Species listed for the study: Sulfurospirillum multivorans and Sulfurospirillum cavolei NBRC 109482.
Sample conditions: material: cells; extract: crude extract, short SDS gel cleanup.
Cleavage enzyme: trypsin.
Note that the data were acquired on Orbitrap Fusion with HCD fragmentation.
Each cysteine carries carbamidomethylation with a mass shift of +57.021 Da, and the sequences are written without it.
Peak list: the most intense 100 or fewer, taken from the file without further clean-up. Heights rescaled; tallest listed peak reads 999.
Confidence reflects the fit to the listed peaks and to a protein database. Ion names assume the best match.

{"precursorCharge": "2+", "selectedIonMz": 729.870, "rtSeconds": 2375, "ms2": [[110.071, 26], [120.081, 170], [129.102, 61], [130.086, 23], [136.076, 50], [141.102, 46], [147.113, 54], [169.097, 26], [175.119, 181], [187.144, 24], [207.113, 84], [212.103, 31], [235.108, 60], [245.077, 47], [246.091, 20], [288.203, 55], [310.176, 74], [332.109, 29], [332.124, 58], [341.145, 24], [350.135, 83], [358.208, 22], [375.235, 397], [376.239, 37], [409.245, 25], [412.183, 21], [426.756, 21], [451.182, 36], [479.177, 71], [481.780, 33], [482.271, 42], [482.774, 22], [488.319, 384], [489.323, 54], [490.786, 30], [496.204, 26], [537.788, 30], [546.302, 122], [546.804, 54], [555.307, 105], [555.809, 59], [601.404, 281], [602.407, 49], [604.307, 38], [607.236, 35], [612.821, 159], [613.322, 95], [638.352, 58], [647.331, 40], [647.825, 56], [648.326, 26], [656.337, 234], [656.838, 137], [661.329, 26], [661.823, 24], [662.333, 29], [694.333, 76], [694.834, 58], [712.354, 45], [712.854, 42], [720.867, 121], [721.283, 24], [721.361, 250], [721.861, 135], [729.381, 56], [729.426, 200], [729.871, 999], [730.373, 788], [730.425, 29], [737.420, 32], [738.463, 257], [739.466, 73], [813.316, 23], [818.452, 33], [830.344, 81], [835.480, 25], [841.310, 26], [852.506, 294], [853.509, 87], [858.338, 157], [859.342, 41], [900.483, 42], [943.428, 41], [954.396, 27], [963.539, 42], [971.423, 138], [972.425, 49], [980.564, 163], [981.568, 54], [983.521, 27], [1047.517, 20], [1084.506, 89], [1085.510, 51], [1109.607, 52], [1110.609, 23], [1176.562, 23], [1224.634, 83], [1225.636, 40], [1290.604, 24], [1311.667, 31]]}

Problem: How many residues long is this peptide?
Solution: Peptide length = 12 residues.

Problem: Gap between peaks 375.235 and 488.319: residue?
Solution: Observed difference: 113.084. Matching residue: leucine or isoleucine (L/I). Residue mass: 113.084.

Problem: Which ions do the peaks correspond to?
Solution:
175.119: y1
288.203: y2
375.235: y3
488.319: y4
601.404: y5
738.463: y6
852.506: y7
426.756: y7^2
980.564: y8
490.786: y8^2
1109.607: y9
555.307: y9^2
1224.634: y10
612.821: y10^2
1311.667: y11
656.337: y11^2
235.108: b2
350.135: b3
479.177: b4
607.236: b5
721.283: b6
858.338: b7
971.423: b8
1084.506: b9
358.208: y3-NH3
835.480: y7-NH3
963.539: y8-NH3
481.780: y8-H2O^2
482.271: y8-NH3^2
546.302: y9-H2O^2
604.307: y10-NH3^2
647.331: y11-H2O^2
647.825: y11-NH3^2
332.124: b3-H2O
841.310: b7-NH3
954.396: b8-NH3
207.113: a2
451.182: a4
830.344: a7
943.428: a8
720.867: prec-H2O^2
721.361: prec-NH3^2
729.871: prec^2
245.077: int(DE)
332.109: int(SDE)
110.071: H immonium
120.081: F immonium
376.239: y3 M+1
482.774: y8-NH3^2 M+1
489.323: y4 M+1
546.804: y9-H2O^2 M+1
555.809: y9^2 M+1
602.407: y5 M+1
613.322: y10^2 M+1
648.326: y11-NH3^2 M+1
656.838: y11^2 M+1
721.861: prec-NH3^2 M+1
730.373: prec^2 M+1
739.466: y6 M+1
853.509: y7 M+1
859.342: b7 M+1
972.425: b8 M+1
981.568: y8 M+1
1085.510: b9 M+1
1110.609: y9 M+1
1225.636: y10 M+1

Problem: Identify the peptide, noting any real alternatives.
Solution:
#1 FSDEQNHIISLR - 99%
Further peaks fit a co-eluting peptide: APNEM(+15.99)YVTQVYK (2+, m/z 729.85): y1 147.113, b2 169.097, y2 310.176, y3 409.245, b4 412.183, y5 638.352, y6 737.420, y7 900.483, y8 1047.517, y9 1176.562, y10 1290.604